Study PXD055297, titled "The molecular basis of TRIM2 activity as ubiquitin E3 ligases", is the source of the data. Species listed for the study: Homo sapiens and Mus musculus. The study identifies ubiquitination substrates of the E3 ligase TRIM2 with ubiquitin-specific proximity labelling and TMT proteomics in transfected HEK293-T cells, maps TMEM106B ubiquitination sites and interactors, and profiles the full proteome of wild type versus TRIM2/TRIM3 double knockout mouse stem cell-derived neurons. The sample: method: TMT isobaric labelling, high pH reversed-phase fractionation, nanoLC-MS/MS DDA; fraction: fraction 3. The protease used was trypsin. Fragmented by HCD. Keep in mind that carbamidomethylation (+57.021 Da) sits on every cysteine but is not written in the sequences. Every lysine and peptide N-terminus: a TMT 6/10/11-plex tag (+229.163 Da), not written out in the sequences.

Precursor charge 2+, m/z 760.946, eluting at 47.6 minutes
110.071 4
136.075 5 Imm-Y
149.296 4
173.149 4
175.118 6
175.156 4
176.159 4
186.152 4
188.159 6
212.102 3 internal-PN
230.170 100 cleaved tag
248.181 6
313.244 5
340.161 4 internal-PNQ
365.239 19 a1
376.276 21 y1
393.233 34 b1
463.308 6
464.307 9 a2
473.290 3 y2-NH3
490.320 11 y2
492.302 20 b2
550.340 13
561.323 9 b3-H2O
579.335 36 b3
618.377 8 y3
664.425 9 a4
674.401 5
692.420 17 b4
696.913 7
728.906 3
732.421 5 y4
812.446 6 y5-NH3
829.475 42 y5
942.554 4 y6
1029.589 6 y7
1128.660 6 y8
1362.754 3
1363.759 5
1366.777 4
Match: YVSLPNQNK
Match confidence: 0.99
Modified residues: only the fixed ones
Share of listed intensity explained: 80%
Residues the ladder does not order: none